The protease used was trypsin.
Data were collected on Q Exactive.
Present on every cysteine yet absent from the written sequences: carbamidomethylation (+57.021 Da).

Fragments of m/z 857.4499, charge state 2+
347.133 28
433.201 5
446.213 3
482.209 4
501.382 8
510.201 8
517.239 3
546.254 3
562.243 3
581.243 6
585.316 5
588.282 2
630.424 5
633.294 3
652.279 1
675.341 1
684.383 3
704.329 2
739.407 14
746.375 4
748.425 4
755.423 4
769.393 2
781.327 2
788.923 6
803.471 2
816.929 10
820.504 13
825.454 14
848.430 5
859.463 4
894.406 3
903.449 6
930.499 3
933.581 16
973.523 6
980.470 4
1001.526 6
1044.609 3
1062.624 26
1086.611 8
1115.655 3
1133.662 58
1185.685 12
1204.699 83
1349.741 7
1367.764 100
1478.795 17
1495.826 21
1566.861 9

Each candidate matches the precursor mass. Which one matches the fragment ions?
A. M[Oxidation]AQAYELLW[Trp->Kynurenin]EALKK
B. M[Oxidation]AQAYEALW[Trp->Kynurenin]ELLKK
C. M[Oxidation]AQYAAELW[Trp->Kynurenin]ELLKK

Which one? C, M[Oxidation]AQYAAELW[Trp->Kynurenin]ELLKK. Matched b and y fragment ions: 8 for A, 14 for B and 17 for C.

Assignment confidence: probable, 90%
Peak annotations:
ion	m/z
y11	1367.764
y10	1204.699
y9	1133.662
y8	1062.624
y12	1495.826
y12-NH3	1478.795
y7	933.581
y12-H2O^2+	739.407
precursor-CH4SO^2+	825.454
y6	820.504
y13	1566.861
b4	510.201
y4	501.382
y11-H2O	1349.741
b5	581.243
y5	630.424
a4	482.209
y12^2+	748.425
b8	894.406
y9-H2O	1115.655
y11^2+	684.383
y8-H2O	1044.609
y6-NH3	803.471
b7	781.327
b6-CH4SO	588.282
b6	652.279